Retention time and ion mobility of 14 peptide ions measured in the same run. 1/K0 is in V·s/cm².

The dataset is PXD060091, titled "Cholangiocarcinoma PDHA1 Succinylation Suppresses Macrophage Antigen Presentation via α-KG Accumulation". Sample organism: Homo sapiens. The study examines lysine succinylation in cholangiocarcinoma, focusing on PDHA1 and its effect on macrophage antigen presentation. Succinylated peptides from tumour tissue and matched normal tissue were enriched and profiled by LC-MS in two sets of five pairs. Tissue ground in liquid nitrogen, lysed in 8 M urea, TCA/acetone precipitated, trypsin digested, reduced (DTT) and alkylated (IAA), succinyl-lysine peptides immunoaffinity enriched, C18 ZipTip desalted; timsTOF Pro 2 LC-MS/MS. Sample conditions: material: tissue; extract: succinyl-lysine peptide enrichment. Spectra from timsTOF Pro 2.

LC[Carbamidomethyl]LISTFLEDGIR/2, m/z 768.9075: 58.0 min, 1/K0 1.068
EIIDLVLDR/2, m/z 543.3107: 50.2 min, 1/K0 0.894
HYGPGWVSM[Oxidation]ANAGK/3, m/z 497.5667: 17.9 min, 1/K0 0.836
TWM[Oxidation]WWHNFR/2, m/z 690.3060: 43.6 min, 1/K0 0.988
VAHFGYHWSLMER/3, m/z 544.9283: 33.5 min, 1/K0 0.851
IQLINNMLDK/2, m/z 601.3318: 41.2 min, 1/K0 0.948
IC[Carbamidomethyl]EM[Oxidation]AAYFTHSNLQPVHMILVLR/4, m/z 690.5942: 50.5 min, 1/K0 0.938
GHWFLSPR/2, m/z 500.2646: 29.3 min, 1/K0 0.870
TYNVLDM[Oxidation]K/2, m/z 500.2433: 20.3 min, 1/K0 0.851
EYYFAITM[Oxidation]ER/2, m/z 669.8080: 37.8 min, 1/K0 0.983
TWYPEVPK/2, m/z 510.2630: 32.6 min, 1/K0 0.934
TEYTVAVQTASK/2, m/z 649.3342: 19.0 min, 1/K0 0.945
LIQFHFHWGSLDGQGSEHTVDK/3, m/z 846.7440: 41.0 min, 1/K0 1.087
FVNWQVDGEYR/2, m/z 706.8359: 35.5 min, 1/K0 0.971